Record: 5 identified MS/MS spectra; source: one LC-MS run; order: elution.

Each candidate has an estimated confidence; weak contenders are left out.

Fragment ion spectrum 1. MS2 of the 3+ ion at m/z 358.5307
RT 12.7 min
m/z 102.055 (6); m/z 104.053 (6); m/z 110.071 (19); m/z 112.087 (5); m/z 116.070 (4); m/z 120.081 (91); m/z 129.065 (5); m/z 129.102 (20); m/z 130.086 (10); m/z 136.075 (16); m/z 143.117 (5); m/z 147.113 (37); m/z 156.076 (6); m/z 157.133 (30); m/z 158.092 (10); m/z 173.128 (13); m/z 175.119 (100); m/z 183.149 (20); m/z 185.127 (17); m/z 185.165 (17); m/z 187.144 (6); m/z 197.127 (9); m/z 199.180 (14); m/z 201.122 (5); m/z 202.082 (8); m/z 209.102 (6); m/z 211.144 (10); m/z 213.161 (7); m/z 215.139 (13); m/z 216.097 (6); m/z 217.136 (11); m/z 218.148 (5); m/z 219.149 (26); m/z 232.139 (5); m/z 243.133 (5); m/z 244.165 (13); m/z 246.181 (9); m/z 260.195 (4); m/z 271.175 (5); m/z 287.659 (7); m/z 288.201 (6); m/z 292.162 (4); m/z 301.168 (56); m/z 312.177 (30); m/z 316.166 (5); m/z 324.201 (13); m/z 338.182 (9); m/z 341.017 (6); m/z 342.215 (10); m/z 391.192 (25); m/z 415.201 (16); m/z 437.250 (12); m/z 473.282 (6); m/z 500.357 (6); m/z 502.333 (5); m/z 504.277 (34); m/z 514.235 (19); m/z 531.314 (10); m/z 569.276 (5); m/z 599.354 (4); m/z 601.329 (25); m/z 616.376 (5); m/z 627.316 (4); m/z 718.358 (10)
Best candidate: LLESGHVYR [confident, 99%]
Modified residues: none; Chemical formula: C48H76N14O14; Calculated monoisotopic mass: 1072.5665 Da; Matched intensity: 24%
Ion assignments:
m/z 102.055 (6) (imm E); m/z 104.053 (6) (?); m/z 110.071 (19) (imm H); m/z 112.087 (5) (imm R-NH3); m/z 116.070 (4) (?); m/z 120.081 (91) (?); m/z 129.065 (5) (?); m/z 129.102 (20) (?); m/z 130.086 (10) (?); m/z 136.075 (16) (imm Y); m/z 143.117 (5) (?); m/z 147.113 (37) (?); m/z 156.076 (6) (?); m/z 157.133 (30) (?); m/z 158.092 (10) (y1-NH3); m/z 173.128 (13) (?); m/z 175.119 (100) (y1); m/z 183.149 (20) (?); m/z 185.127 (17) (?); m/z 185.165 (17) (?); m/z 187.144 (6) (?); m/z 197.127 (9) (?); m/z 199.180 (14) (a2); m/z 201.122 (5) (?); m/z 202.082 (8) (?); m/z 209.102 (6) (?); m/z 211.144 (10) (?); m/z 213.161 (7) (?); m/z 215.139 (13) (?); m/z 216.097 (6) (?); m/z 217.136 (11) (?); m/z 218.148 (5) (?); m/z 219.149 (26) (?); m/z 232.139 (5) (?); m/z 243.133 (5) (?); m/z 244.165 (13) (?); m/z 246.181 (9) (?); m/z 260.195 (4) (?); m/z 271.175 (5) (?); m/z 287.659 (7) (y4^2); m/z 288.201 (6) (?); m/z 292.162 (4) (?); m/z 301.168 (56) (?); m/z 312.177 (30) (?); m/z 316.166 (5) (y5^2); m/z 324.201 (13) (?); m/z 338.182 (9) (y2); m/z 341.017 (6) (?); m/z 342.215 (10) (?); m/z 391.192 (25) (?); m/z 415.201 (16) (y7-H2O^2); m/z 437.250 (12) (y3); m/z 473.282 (6) (?); m/z 500.357 (6) (?); m/z 502.333 (5) (?); m/z 504.277 (34) (?); m/z 514.235 (19) (?); m/z 531.314 (10) (?); m/z 569.276 (5) (?); m/z 599.354 (4) (?); m/z 601.329 (25) (?); m/z 616.376 (5) (?); m/z 627.316 (4) (?); m/z 718.358 (10) (y6)

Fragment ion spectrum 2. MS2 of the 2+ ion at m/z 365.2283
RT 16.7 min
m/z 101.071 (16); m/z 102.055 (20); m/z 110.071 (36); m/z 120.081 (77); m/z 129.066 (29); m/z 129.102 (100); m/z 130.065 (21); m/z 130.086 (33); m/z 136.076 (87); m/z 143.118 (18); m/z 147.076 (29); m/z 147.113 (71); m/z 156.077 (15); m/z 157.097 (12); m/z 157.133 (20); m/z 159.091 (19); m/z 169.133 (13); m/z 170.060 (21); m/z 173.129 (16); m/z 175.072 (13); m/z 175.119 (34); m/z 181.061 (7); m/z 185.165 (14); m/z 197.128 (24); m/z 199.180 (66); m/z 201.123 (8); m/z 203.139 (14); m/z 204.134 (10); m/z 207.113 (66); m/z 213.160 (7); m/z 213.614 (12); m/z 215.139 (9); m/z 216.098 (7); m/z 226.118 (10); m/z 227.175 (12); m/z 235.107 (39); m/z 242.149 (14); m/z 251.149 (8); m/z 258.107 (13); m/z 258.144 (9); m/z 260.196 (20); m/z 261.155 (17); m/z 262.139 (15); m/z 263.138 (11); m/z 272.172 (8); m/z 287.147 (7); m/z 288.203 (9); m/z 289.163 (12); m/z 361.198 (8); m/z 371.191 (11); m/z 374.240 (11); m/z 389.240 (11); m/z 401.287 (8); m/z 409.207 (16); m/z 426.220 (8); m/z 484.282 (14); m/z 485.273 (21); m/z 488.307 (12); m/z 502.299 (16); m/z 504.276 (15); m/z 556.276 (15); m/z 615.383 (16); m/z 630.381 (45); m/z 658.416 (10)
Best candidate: AGLVLEK [probable, 85%]; alternatively something unlisted [unlikely, 15%]
Modified residues: none; Chemical formula: C33H60N8O10; Calculated monoisotopic mass: 728.4432 Da; Matched intensity: 24%
Ion assignments:
m/z 101.071 (16) (a2); m/z 102.055 (20) (imm E); m/z 110.071 (36) (?); m/z 120.081 (77) (?); m/z 129.066 (29) (b2); m/z 129.102 (100) (y1-H2O); m/z 130.065 (21) (?); m/z 130.086 (33) (y1-NH3); m/z 136.076 (87) (?); m/z 143.118 (18) (?); m/z 147.076 (29) (?); m/z 147.113 (71) (y1); m/z 156.077 (15) (?); m/z 157.097 (12) (?); m/z 157.133 (20) (?); m/z 159.091 (19) (?); m/z 169.133 (13) (?); m/z 170.060 (21) (?); m/z 173.129 (16) (?); m/z 175.072 (13) (?); m/z 175.119 (34) (?); m/z 181.061 (7) (?); m/z 185.165 (14) (?); m/z 197.128 (24) (?); m/z 199.180 (66) (?); m/z 201.123 (8) (?); m/z 203.139 (14) (?); m/z 204.134 (10) (?); m/z 207.113 (66) (?); m/z 213.160 (7) (?); m/z 213.614 (12) (?); m/z 215.139 (9) (?); m/z 216.098 (7) (?); m/z 226.118 (10) (?); m/z 227.175 (12) (?); m/z 235.107 (39) (?); m/z 242.149 (14) (b3); m/z 251.149 (8) (?); m/z 258.107 (13) (?); m/z 258.144 (9) (y2-H2O); m/z 260.196 (20) (?); m/z 261.155 (17) (?); m/z 262.139 (15) (?); m/z 263.138 (11) (?); m/z 272.172 (8) (?); m/z 287.147 (7) (?); m/z 288.203 (9) (?); m/z 289.163 (12) (?); m/z 361.198 (8) (?); m/z 371.191 (11) (?); m/z 374.240 (11) (?); m/z 389.240 (11) (y3); m/z 401.287 (8) (?); m/z 409.207 (16) (?); m/z 426.220 (8) (?); m/z 484.282 (14) (?); m/z 485.273 (21) (?); m/z 488.307 (12) (y4); m/z 502.299 (16) (?); m/z 504.276 (15) (?); m/z 556.276 (15) (?); m/z 615.383 (16) (?); m/z 630.381 (45) (?); m/z 658.416 (10) (y6)

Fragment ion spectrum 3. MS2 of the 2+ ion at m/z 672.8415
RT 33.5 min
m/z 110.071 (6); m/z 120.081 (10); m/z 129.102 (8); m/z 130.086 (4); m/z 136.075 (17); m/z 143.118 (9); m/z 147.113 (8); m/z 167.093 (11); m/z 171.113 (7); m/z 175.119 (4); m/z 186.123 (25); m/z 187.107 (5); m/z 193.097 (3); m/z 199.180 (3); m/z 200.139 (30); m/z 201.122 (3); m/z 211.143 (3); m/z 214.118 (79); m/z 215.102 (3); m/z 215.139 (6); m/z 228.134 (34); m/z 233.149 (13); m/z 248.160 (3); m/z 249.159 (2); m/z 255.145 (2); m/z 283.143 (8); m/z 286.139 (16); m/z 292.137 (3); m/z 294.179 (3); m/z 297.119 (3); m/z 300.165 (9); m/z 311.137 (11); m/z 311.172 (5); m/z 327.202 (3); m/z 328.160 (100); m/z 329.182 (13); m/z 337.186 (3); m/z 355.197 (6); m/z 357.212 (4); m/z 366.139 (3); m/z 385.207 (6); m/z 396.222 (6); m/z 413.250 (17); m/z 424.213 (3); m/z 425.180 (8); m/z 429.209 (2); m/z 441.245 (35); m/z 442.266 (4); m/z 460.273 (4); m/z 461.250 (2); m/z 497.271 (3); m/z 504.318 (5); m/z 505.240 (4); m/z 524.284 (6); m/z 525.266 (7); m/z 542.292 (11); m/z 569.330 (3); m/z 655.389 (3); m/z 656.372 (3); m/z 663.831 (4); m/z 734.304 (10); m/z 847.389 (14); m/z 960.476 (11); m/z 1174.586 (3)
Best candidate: GIDVLLNDESNR [probable, 90%]
Modified residues: none; Chemical formula: C55H93N17O22; Calculated monoisotopic mass: 1343.6681 Da; Matched intensity: 13%
Ion assignments:
m/z 110.071 (6) (?); m/z 120.081 (10) (?); m/z 129.102 (8) (?); m/z 130.086 (4) (?); m/z 136.075 (17) (?); m/z 143.118 (9) (a2); m/z 147.113 (8) (?); m/z 167.093 (11) (?); m/z 171.113 (7) (b2); m/z 175.119 (4) (y1); m/z 186.123 (25) (?); m/z 187.107 (5) (?); m/z 193.097 (3) (?); m/z 199.180 (3) (?); m/z 200.139 (30) (?); m/z 201.122 (3) (?); m/z 211.143 (3) (?); m/z 214.118 (79) (?); m/z 215.102 (3) (?); m/z 215.139 (6) (?); m/z 228.134 (34) (?); m/z 233.149 (13) (?); m/z 248.160 (3) (?); m/z 249.159 (2) (?); m/z 255.145 (2) (?); m/z 283.143 (8) (?); m/z 286.139 (16) (b3); m/z 292.137 (3) (?); m/z 294.179 (3) (?); m/z 297.119 (3) (?); m/z 300.165 (9) (?); m/z 311.137 (11) (?); m/z 311.172 (5) (?); m/z 327.202 (3) (?); m/z 328.160 (100) (?); m/z 329.182 (13) (?); m/z 337.186 (3) (?); m/z 355.197 (6) (?); m/z 357.212 (4) (a4); m/z 366.139 (3) (?); m/z 385.207 (6) (b4); m/z 396.222 (6) (?); m/z 413.250 (17) (?); m/z 424.213 (3) (?); m/z 425.180 (8) (?); m/z 429.209 (2) (?); m/z 441.245 (35) (?); m/z 442.266 (4) (?); m/z 460.273 (4) (?); m/z 461.250 (2) (?); m/z 497.271 (3) (?); m/z 504.318 (5) (?); m/z 505.240 (4) (y4); m/z 524.284 (6) (?); m/z 525.266 (7) (?); m/z 542.292 (11) (?); m/z 569.330 (3) (?); m/z 655.389 (3) (?); m/z 656.372 (3) (?); m/z 663.831 (4) (precursor-H2O^2); m/z 734.304 (10) (y6); m/z 847.389 (14) (y7); m/z 960.476 (11) (y8); m/z 1174.586 (3) (?)

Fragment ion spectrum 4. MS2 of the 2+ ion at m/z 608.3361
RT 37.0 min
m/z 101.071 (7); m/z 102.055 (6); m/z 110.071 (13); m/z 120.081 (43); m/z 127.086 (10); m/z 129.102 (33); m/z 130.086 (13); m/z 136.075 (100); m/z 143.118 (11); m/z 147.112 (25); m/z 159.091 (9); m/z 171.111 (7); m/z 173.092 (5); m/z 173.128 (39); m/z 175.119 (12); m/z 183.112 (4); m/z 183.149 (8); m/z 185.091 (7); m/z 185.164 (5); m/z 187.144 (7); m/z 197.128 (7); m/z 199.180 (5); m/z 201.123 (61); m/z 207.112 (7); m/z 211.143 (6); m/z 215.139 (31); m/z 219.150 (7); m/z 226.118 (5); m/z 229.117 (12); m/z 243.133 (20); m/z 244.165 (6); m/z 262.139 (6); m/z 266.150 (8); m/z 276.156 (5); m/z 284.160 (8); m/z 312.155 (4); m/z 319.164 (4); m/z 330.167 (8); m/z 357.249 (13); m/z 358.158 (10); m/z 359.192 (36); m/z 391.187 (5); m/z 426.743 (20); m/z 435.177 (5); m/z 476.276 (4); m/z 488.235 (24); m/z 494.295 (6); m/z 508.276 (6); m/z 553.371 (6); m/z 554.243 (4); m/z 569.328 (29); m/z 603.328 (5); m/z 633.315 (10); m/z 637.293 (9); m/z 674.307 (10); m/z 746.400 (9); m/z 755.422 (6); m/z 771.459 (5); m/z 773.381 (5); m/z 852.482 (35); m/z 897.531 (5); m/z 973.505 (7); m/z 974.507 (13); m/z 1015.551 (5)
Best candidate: SLYPSVPIPDK [confident, 99%]
Modified residues: none; Chemical formula: C57H90N12O17; Calculated monoisotopic mass: 1214.6547 Da; Matched intensity: 54%
Ion assignments:
m/z 101.071 (7) (?); m/z 102.055 (6) (?); m/z 110.071 (13) (?); m/z 120.081 (43) (?); m/z 127.086 (10) (?); m/z 129.102 (33) (y1-H2O); m/z 130.086 (13) (y1-NH3); m/z 136.075 (100) (imm Y); m/z 143.118 (11) (?); m/z 147.112 (25) (y1); m/z 159.091 (9) (?); m/z 171.111 (7) (?); m/z 173.092 (5) (?); m/z 173.128 (39) (a2); m/z 175.119 (12) (?); m/z 183.112 (4) (b2-H2O); m/z 183.149 (8) (int PI-CO); m/z 185.091 (7) (int PS); m/z 185.164 (5) (?); m/z 187.144 (7) (?); m/z 197.128 (7) (int VP); m/z 199.180 (5) (?); m/z 201.123 (61) (b2); m/z 207.112 (7) (?); m/z 211.143 (6) (int PI); m/z 215.139 (31) (?); m/z 219.150 (7) (?); m/z 226.118 (5) (?); m/z 229.117 (12) (?); m/z 243.133 (20) (?); m/z 244.165 (6) (?); m/z 262.139 (6) (y2); m/z 266.150 (8) (int PSV-H2O); m/z 276.156 (5) (?); m/z 284.160 (8) (int PSV); m/z 312.155 (4) (?); m/z 319.164 (4) (?); m/z 330.167 (8) (?); m/z 357.249 (13) (?); m/z 358.158 (10) (?); m/z 359.192 (36) (y3); m/z 391.187 (5) (?); m/z 426.743 (20) (y8^2); m/z 435.177 (5) (?); m/z 476.276 (4) (?); m/z 488.235 (24) (?); m/z 494.295 (6) (int PSVPI); m/z 508.276 (6) (y9^2); m/z 553.371 (6) (?); m/z 554.243 (4) (?); m/z 569.328 (29) (y5); m/z 603.328 (5) (?); m/z 633.315 (10) (?); m/z 637.293 (9) (?); m/z 674.307 (10) (?); m/z 746.400 (9) (?); m/z 755.422 (6) (y7); m/z 771.459 (5) (?); m/z 773.381 (5) (?); m/z 852.482 (35) (y8); m/z 897.531 (5) (?); m/z 973.505 (7) (?); m/z 974.507 (13) (?); m/z 1015.551 (5) (y9)
Likely co-fragmented peptide: LEDILLETDR [z=2] - 175.119 is y1 | 243.133 is b2 | 358.158 is b3 | 633.315 is y5 | 746.400 is y6 | 974.507 is y8

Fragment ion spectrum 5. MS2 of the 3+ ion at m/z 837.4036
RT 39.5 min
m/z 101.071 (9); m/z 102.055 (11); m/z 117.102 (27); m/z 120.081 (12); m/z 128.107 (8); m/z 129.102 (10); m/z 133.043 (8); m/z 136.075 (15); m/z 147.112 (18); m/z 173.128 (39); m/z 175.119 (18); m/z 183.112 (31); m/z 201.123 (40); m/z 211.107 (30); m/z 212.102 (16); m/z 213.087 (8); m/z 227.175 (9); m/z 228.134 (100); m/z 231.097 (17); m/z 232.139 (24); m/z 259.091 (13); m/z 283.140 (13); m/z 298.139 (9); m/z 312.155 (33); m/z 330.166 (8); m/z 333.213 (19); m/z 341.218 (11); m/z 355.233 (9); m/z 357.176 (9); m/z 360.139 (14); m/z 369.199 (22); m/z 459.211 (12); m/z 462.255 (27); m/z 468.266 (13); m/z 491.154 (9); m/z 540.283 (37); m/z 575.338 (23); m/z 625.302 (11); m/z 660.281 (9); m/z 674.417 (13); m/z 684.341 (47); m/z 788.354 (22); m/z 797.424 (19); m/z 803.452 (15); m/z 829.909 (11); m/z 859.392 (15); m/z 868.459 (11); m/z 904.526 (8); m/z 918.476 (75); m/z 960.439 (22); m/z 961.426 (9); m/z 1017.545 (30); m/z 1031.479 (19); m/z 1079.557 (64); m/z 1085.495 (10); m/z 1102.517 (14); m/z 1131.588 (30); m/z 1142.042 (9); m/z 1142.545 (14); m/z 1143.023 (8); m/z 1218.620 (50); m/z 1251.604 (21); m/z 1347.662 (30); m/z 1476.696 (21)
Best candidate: VQLDSIC(cam)SNELGDPNAISEVHGR [confident, 99%]
Modified residues: carbamidomethylation on C7; Chemical formula: C103H168N32O39S; Calculated monoisotopic mass: 2509.1867 Da; Matched intensity: 45%; Protein match: Translation initiation factor eIF2B subunit delta (At5g38640, A0A654G655); Location: 561-583; Taxon: Arabidopsis thaliana
Ion assignments:
m/z 101.071 (9) (imm Q); m/z 102.055 (11) (imm E); m/z 117.102 (27) (?); m/z 120.081 (12) (?); m/z 128.107 (8) (?); m/z 129.102 (10) (?); m/z 133.043 (8) (imm C(cam)); m/z 136.075 (15) (?); m/z 147.112 (18) (?); m/z 173.128 (39) (?); m/z 175.119 (18) (y1); m/z 183.112 (31) (?); m/z 201.123 (40) (?); m/z 211.107 (30) (b2-NH3); m/z 212.102 (16) (?); m/z 213.087 (8) (?); m/z 227.175 (9) (?); m/z 228.134 (100) (b2); m/z 231.097 (17) (?); m/z 232.139 (24) (y2); m/z 259.091 (13) (?); m/z 283.140 (13) (int PNA); m/z 298.139 (9) (?); m/z 312.155 (33) (int ISE-H2O); m/z 330.166 (8) (int ISE); m/z 333.213 (19) (?); m/z 341.218 (11) (b3); m/z 355.233 (9) (?); m/z 357.176 (9) (int QLD); m/z 360.139 (14) (?); m/z 369.199 (22) (y3); m/z 459.211 (12) (?); m/z 462.255 (27) (?); m/z 468.266 (13) (y4); m/z 491.154 (9) (int C(cam)SNE); m/z 540.283 (37) (y10^2); m/z 575.338 (23) (?); m/z 625.302 (11) (?); m/z 660.281 (9) (?); m/z 674.417 (13) (?); m/z 684.341 (47) (y6); m/z 788.354 (22) (?); m/z 797.424 (19) (y7); m/z 803.452 (15) (?); m/z 829.909 (11) (?); m/z 859.392 (15) (?); m/z 868.459 (11) (y8); m/z 904.526 (8) (?); m/z 918.476 (75) (?); m/z 960.439 (22) (?); m/z 961.426 (9) (?); m/z 1017.545 (30) (?); m/z 1031.479 (19) (?); m/z 1079.557 (64) (y10); m/z 1085.495 (10) (y20^2); m/z 1102.517 (14) (?); m/z 1131.588 (30) (?); m/z 1142.042 (9) (y21^2); m/z 1142.545 (14) (y21^2 M+1); m/z 1143.023 (8) (?); m/z 1218.620 (50) (?); m/z 1251.604 (21) (y12); m/z 1347.662 (30) (y13-NH3); m/z 1476.696 (21) (y14-NH3)

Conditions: Organism of origin: Arabidopsis thaliana. Experimental condition: material: anthers; time: flower stage 12-15; genotype: QQS overexpression (35S:QQS-Flag); extract: anti-FLAG immunoprecipitation. Digestion of the proteins employed trypsin. Acquired on LTQ with HCD.